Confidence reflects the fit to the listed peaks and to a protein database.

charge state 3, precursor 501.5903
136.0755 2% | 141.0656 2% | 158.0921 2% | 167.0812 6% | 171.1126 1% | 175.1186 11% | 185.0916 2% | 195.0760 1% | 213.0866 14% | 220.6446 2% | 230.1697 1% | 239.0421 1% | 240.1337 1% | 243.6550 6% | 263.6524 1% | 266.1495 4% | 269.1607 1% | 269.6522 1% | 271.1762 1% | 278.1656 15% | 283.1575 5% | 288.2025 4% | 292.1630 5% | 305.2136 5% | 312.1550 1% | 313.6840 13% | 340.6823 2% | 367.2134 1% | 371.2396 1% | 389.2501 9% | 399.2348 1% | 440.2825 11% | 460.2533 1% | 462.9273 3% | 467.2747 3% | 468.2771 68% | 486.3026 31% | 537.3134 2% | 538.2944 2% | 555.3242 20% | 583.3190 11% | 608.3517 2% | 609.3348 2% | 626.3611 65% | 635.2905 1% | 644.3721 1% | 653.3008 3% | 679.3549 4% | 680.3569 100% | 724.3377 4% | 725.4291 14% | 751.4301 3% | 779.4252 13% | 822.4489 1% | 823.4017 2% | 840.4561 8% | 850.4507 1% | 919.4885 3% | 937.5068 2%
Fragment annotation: y1 +R (175.12) | y2 +L (288.20) | y3 +T (389.25) | y4 +P (486.30) | y4(2+) (243.66) | y5 +S(+79.97) (653.30) | y6 +A (724.34) | y7 +V (823.40) | b1 +(+304.21)-Y (468.28) | b3 +PD (680.36) | b4 +V (779.43) | y1-NH3 (158.09) | y2-NH3 (271.18) | y3-H2O (371.24) | y5-H3PO4 (555.32) | y5-H2O (635.29) | y5-H3PO4(2+) (278.17) | y6-H3PO4 (626.36) | y6-H3PO4(2+) (313.68) | y7-H3PO4 (725.43) | y8-H3PO4 (840.46) | y9-H3PO4 (937.51) | b6-H3PO4 (919.49) | a1 (440.28) | a4 (751.43) | internal VA (171.11) | internal PD-CO (185.09) | internal PD (213.09) | internal AS(+79.97) (239.04) | internal PDV (312.16) | Y immonium (136.08) | whole tag (305.21)
Peptide candidates:
- (+304.21)-YPDVAS(+79.97)PTLR (confident, 99%)
Mods: a TMTpro tag on the N-terminus and phosphorylation on S6
Chemical formula: C58[13C]7H105N14[15N]2O22P
Calculated mass: 1501.7503 Da
Matched intensity: 87%
Bonds covered: 8 of 9
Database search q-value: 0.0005
Organism: Homo sapiens

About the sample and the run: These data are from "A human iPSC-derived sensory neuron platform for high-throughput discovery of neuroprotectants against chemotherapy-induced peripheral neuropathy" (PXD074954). In terms of species, the sample is from Homo sapiens. Sample details: run type: fraction series; extract: Fe-NTA phosphopeptide enrichment; fraction: 23. Proteolytic enzyme: trypsin. MS instrument: Orbitrap Ascend | fragmentation: HCD.